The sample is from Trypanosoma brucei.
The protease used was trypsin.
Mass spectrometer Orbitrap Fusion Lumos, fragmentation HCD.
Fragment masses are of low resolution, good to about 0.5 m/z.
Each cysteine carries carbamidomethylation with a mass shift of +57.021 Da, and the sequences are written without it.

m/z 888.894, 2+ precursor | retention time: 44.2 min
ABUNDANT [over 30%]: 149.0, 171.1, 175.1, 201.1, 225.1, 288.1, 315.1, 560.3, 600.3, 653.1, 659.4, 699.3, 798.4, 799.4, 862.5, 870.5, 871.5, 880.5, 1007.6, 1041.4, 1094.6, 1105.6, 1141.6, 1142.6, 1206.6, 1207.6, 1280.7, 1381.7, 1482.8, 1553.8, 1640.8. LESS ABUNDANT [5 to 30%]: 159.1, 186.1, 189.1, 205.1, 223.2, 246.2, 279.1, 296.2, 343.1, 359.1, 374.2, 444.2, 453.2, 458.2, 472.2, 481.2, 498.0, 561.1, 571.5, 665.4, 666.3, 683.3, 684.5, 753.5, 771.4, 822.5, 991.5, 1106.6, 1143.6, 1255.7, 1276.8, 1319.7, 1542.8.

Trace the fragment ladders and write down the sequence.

With m/z 888.894 and charge 2+, the precursor has a neutral mass of 1775.773 Da.

y series, C-terminal end first, starting from the mass of water plus a proton (19.018):
y1 175.1: +156.1 = R
y3 453.2: +278.1 = a gap that could be D + Y, or F + M, or M + M(+15.99)
y4 600.3: +147.1 = perhaps F, or M(+15.99)
y5 699.3: +99.0 = V
y6 862.5: +163.2 = Y
y7 991.5: +129.0 = E
y8 1105.6: +114.1 = N
y9 1206.6: +101.0 = T
y10 1319.7: +113.1 = L/I
Whole peptide (MH+) minus the last y ion: 457.1 = an unresolved gap

Start at 1.007 (a proton) and follow the b series from the N-terminus:
b2 171.1: +170.1 = a gap that could be A + V, or G + L/I
b4 343.1: +172.0 = a gap that could be A + T, or D + G
b5 458.2: +115.1 = D
b6 571.5: +113.3 = L/I

Putting the steps together: <170.1><172.0>DLTNEYV<147.1><278.1>R. This is not a full sequence. I and L are not distinguished.

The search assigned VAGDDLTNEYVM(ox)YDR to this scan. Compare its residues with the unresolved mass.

Gap 170.1 -> VA (170.106)
Gap 172.0 -> GD (172.048)
Gap 147.1 -> M(ox) (147.035)
Gap 278.1 -> YD (278.090)
The peptide's calculated mass is 1775.767 Da.

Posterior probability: 99%
Assigned peaks: 1206.6 is y9, 175.1 is y1, 171.1 is b2, 1105.6 is y8, 862.5 is y6, 600.3 is y4, 1207.6 is y9 M+1, 699.3 is y5, 991.5 is y7, 1319.7 is y10, 458.2 is b5, 571.5 is b6, 343.1 is b4, 1106.6 is y8 M+1, 453.2 is y3